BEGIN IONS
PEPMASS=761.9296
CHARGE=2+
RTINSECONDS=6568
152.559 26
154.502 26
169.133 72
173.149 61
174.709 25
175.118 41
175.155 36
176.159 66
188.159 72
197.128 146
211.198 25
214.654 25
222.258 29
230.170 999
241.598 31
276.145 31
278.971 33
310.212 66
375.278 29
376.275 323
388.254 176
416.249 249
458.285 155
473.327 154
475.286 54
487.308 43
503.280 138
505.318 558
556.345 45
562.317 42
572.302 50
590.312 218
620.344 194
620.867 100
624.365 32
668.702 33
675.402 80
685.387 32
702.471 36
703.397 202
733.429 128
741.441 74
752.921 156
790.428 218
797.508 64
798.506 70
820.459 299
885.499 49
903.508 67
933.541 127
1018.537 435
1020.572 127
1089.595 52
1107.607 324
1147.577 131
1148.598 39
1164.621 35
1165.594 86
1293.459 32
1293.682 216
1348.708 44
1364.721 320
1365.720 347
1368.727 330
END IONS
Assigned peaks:
ion	m/z
y1	376.275
y2	505.318
y3	620.344
y4	733.429
y5	820.459
y6	933.541
y7	1020.572
y8	1107.607
b1	416.249
b2	503.280
b3	590.312
b4	703.397
b5	790.428
b6	903.508
b7	1018.537
b8	1147.577
y2-H2O	487.308
y8-H2O	1089.595
b3-H2O	572.302
b4-H2O	685.387
b6-H2O	885.499
a1	388.254
a2	475.286
a3	562.317
a4	675.402
parent-H2O++	752.921
whole tag	230.170
Top candidate: (tmt)-WSSLSIDEK(tmt) [very high, 99%]
Calculated mass: 1521.8445 Da; Precursor mass error: +0.1 ppm; Share of listed intensity explained: 64%; Backbone bonds with an ion: 8 of 8; Species: Felis catus; Precursor neutral mass: 1521.845 Da; Specificity: one end was not made by the enzyme

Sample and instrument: Derived from Felis catus. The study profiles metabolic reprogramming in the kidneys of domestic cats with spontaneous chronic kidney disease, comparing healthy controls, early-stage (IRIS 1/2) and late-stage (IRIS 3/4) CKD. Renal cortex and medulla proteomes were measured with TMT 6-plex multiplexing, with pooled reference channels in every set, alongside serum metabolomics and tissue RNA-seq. The sample: material: kidney cortex. Enzyme: trypsin. The data come from Orbitrap Fusion Lumos.